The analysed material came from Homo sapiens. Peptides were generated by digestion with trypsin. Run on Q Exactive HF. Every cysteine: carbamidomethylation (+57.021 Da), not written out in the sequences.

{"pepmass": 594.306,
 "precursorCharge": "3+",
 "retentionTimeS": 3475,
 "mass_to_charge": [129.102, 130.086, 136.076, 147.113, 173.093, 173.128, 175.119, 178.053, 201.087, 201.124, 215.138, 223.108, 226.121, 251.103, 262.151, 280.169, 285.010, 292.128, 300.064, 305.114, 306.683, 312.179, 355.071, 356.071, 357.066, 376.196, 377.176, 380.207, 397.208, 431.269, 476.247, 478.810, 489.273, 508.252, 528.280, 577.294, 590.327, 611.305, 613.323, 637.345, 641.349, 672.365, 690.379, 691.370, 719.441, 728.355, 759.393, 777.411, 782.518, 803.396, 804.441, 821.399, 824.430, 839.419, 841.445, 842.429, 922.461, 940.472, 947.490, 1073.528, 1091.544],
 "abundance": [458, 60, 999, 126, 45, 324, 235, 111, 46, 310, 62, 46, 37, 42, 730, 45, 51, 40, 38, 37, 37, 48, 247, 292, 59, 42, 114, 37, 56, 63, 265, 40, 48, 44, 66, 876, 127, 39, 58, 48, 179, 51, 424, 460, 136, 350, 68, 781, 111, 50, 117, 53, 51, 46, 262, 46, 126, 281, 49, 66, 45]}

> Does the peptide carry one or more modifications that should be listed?
Modifications to report: none.

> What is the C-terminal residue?
Arginine, written R.

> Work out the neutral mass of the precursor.
Take the m/z, subtract 1.00728, multiply what remains by 3, and you get 1779.896 Da.

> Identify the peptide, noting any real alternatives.
  AEKNGIDIYSLTVDSR | almost certain

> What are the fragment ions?
immonium Y: 136.076
a2+: 173.093
internal SL-CO: 173.128
y1+: 175.119
b2+: 201.087
internal SL: 201.124
internal LT: 215.138
internal YS-CO: 223.108
internal YS: 251.103
y2+: 262.151
y3+: 377.176
y7-H2O++: 380.207
y4+: 476.247
y5+: 577.294
y6-H2O+: 672.365
y6+: 690.379
b7+: 728.355
y7-H2O+: 759.393
y7+: 777.411
b8+: 841.445
y8-H2O+: 922.461
y8+: 940.472
b10-H2O+: 1073.528
b10+: 1091.544

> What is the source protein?
Inter-alpha-trypsin inhibitor heavy chain H4 (ITIH4, Q14624), residues 28 to 43.

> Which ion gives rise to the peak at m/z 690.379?
Assignment for m/z 690.379: y6+, i.e. the last 6 residues (LTVDSR), charge 1+.

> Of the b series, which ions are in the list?
b2, b7, b8 and b10.

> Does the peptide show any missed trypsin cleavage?
1, located after K3.